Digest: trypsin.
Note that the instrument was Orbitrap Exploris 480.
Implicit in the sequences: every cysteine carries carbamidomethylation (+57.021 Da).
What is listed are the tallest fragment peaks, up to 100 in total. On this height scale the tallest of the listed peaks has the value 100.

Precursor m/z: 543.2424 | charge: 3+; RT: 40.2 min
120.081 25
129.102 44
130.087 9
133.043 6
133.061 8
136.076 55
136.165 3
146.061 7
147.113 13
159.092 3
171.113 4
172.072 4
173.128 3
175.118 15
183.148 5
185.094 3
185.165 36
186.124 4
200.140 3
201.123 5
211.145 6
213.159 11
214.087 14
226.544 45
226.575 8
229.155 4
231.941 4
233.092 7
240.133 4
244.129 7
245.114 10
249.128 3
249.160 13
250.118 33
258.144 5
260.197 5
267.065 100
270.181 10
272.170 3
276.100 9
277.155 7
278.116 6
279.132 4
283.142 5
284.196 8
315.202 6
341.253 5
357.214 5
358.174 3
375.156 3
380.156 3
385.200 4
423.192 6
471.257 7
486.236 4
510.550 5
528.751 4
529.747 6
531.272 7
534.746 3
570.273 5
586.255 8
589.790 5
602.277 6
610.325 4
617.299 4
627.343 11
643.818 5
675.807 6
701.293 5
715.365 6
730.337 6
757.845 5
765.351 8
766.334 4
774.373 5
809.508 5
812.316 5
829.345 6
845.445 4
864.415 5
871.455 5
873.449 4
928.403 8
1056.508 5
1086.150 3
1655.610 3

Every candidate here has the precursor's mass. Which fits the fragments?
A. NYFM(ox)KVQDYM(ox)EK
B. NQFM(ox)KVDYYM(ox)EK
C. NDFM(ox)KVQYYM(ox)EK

A, NYFM(ox)KVQDYM(ox)EK.

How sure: high
Peak annotations: 147.113 (y1), 423.192 (y3), 586.255 (y4), 701.293 (y5), 829.345 (y6), 928.403 (y7), 1056.508 (y8), 528.751 (y8(2+)), 602.277 (y9(2+)), 675.807 (y10(2+)), 278.116 (b2), 129.102 (y1-H2O), 130.087 (y1-NH3), 258.144 (y2-H2O), 812.316 (y6-NH3), 864.415 (y7-CH4SO), 570.273 (y9-CH4SO(2+)), 250.118 (a2), 471.257 (int KVQD), 120.081 (imm. F), 136.076 (imm. Y)